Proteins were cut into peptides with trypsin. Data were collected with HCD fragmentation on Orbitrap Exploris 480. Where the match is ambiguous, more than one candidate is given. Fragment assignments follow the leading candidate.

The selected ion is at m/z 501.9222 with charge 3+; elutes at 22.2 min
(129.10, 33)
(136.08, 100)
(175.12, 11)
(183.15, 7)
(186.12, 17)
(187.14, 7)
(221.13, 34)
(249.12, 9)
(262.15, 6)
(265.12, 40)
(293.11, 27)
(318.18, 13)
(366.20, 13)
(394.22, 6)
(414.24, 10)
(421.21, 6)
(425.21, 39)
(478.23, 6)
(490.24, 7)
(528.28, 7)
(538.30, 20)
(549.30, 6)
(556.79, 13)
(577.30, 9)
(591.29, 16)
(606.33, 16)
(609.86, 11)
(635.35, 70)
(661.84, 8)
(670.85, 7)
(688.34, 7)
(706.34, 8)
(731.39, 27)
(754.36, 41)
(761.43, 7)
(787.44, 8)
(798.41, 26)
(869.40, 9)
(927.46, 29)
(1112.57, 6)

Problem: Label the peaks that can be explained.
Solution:
* 175.12 = y1
* 262.15 = y2
* 425.21 = y3
* 538.30 = y4
* 635.35 = y5
* 318.18 = y5++
* 798.41 = y6
* 927.46 = y7
* 528.28 = y8++
* 1112.57 = y9
* 556.79 = y9++
* 606.33 = y10++
* 670.85 = y11++
* 293.11 = b2
* 577.30 = b5
* 706.34 = b6
* 869.40 = b7
* 661.84 = y11-H2O++
* 688.34 = b6-H2O
* 265.12 = a2
* 549.30 = a5
* 186.12 = internal GK
* 414.24 = internal EVGK
* 421.21 = internal KEY
* 478.23 = internal GKEY
* 136.08 = Imm-Y

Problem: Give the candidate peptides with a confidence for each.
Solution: YEVGKEYPIYSR
Posterior probability: 99%

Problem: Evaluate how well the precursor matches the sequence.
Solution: The error is +2.8 ppm, given a calculated m/z of 501.9208.

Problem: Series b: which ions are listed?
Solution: b2, b5, b6 and b7.